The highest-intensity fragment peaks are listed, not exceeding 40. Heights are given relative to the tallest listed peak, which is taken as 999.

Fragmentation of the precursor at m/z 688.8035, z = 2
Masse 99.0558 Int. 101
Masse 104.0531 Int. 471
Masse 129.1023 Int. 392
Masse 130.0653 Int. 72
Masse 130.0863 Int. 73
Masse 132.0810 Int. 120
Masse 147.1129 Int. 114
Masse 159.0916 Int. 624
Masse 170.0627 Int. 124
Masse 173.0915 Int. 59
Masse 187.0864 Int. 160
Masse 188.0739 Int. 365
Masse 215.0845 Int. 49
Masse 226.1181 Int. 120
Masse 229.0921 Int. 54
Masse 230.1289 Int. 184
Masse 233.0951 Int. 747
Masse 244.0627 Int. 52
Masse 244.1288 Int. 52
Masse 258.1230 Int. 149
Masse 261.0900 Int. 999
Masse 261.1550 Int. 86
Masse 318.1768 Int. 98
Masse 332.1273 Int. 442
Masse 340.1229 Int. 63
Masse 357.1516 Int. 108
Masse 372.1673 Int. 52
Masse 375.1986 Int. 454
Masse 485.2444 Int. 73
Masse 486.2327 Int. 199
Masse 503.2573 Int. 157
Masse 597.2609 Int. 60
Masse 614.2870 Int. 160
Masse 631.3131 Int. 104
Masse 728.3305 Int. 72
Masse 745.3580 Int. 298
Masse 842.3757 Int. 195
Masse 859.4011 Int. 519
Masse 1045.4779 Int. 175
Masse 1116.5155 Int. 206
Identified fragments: {"imm(M)": 104.05, "y1-H2O": 129.10, "y1-NH3": 130.09, "y1": 147.11, "imm(W)": 159.09, "int. NN": 229.09, "int. AW-CO": 230.13, "a2": 233.10, "y2-NH3": 244.13, "int. AW": 258.12, "b2": 261.09, "y2": 261.16, "y3": 318.18, "b3": 332.13, "int. NNQ": 357.15, "int. AWN": 372.17, "y4": 375.20, "y5-NH3": 486.23, "y5": 503.26, "y6-NH3": 614.29, "y6": 631.31, "y7-NH3": 728.33, "y7": 745.36, "y8-NH3": 842.38, "y8": 859.40, "y9": 1045.48, "y10": 1116.52}
ID: MEAWNNQQGGNK
Est. probability: 0.99
Modifications: none; Theoretical neutral mass: 1375.5939 Da; Precursor error: -1.1 ppm; Explained intensity: 84%; Bond coverage: 10 of 11; Measured neutral mass: 1375.592 Da; Peptide ends: one end was not made by the enzyme; Order not fixed by the main ion series: M1-E2

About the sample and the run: The proteins were cleaved with trypsin. Fragmentation | HCD.